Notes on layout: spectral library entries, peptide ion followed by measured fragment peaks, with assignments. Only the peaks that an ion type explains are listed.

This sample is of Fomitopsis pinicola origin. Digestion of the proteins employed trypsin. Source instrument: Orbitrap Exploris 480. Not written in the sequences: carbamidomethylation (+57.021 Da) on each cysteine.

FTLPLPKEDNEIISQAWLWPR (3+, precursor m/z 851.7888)
120.081 23 immonium F
159.091 19 immonium W
175.119 20 y1
183.149 15 internal LP-28
211.144 14 internal LP
216.098 15 internal SQ
221.128 17 a2
226.155 14 internal PK
231.113 51 b2-18
249.123 27 b2
255.145 11 y2-17
272.172 64 y2
287.135 9 internal SQA
344.197 32 b3-18
441.228 7 y3-17
458.251 53 y3
571.335 33 y4
642.825 7 b11^2+
643.329 7 b11^2+ isotope
699.374 6 b12^2+
713.310 32 internal PKEDNE
757.414 59 y5
828.450 56 y6
939.480 22 y7-17
956.509 27 y7
983.012 5 b17-18^2+
983.493 5 b17-17^2+
991.512 19 y16^2+
1026.518 12 y8-17
1043.542 100 y8
1096.585 5 y18^2+
1097.079 8 y18^2+ isotope
1139.604 5 y9-17
1156.622 65 y9
1269.706 11 y10
1284.647 39 b11
1397.736 20 b12
1510.811 5 b13
1756.846 5 y14
Match confidence: very strong

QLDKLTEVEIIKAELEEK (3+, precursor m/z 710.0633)
129.102 100 y1-18
130.086 15 y1-17
147.113 24 y1
214.156 21 a2
258.146 24 y2-18
276.156 30 y2
423.732 22 y7^2+
455.255 15 b8-18^2+
480.272 14 y8^2+
581.334 28 b5-17
704.392 60 precursor-17^3+
718.364 47 y6
765.904 14 y13^2+
822.452 15 y14^2+
846.457 53 y7
944.033 18 y16^2+
959.543 43 y8
1039.540 20 b9-17
1072.615 14 y9
Match confidence: very strong

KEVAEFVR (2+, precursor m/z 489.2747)
120.081 13 immonium F
158.091 11 y1-17
175.119 78 y1
240.137 17 b2-18
258.144 14 b2
533.273 9 y4-17
550.290 28 y4
621.333 52 y5
720.404 100 y6
831.439 15 y7-18
849.443 77 y7
Match confidence: very strong

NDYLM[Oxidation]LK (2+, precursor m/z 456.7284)
129.102 60 y1-18
130.086 33 y1-17
136.075 100 immonium Y
147.113 60 y1
202.082 31 a2
230.077 40 b2
260.197 52 y2
407.231 53 y3
520.314 87 y4
619.383 35 y5-64
683.382 27 y5
734.402 22 y6-64
798.397 21 y6
Match confidence: very strong